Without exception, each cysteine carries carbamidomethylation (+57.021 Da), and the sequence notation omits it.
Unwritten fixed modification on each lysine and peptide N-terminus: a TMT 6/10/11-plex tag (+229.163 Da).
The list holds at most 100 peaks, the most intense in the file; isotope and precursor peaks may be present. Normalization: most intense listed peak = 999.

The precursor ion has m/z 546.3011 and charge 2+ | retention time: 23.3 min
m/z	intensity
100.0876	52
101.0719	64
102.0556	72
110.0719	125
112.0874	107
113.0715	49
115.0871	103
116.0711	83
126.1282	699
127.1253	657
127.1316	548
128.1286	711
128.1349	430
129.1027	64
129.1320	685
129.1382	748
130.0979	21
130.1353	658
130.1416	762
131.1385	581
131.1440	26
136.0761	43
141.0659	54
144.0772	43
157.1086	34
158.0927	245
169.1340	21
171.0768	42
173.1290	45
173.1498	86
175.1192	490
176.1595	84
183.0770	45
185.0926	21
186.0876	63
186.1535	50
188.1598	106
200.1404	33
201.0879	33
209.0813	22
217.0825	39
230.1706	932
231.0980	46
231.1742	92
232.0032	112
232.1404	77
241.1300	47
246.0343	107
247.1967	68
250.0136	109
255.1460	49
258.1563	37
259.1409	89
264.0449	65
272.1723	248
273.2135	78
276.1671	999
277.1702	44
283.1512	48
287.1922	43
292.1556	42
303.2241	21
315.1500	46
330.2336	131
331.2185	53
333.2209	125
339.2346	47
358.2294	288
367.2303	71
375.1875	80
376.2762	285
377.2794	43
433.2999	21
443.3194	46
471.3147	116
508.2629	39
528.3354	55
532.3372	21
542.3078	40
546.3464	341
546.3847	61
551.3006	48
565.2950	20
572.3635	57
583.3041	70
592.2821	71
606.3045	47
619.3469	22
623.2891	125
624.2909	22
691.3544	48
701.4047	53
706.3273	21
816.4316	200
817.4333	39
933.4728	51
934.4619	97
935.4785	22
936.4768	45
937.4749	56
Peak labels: y1 +R = 175.12; y2 +T = 276.17; b1 +Q = 358.23; b2 +L = 471.31; b3 +T = 572.36; b4 +E = 701.40; b5 +D = 816.43; y1-H2O = 157.11; y1-NH3 = 158.09; y2-H2O = 258.16; y2-NH3 = 259.14; a1 = 330.23; a2 = 443.32; immonium Q = 101.07; immonium E = 102.06; immonium R-NH3 = 112.09; intact tag = 230.17; tag reporter = 126.13; tag reporter = 127.13; tag reporter = 127.13; tag reporter = 128.13; tag reporter = 128.13; tag reporter = 129.13; tag reporter = 129.14; tag reporter = 130.14; tag reporter = 130.14; tag reporter = 131.14; tag reporter = 131.14; intact tag 13C = 231.17; y2 13C = 277.17; b5 13C = 817.43
ID: QLTEDTR
Reliability: very high
Modified residues: only the fixed ones
Elemental formula: C42[13C]4H79N12[15N]O17
Intensity explained: 70%
Protein match: Nuclear factor NF-kappa-B p105 subunit (Nfkb1, P25799)
Location: 806-812
Organism: Mus musculus
Precursor neutral mass: 1090.588 Da

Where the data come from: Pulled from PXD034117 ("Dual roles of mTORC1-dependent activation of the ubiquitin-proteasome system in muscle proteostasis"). The origin of the sample is Mus musculus. Sample details: material: skeletal muscle. Proteolytic enzyme: trypsin. The measurements were made on Q Exactive HF.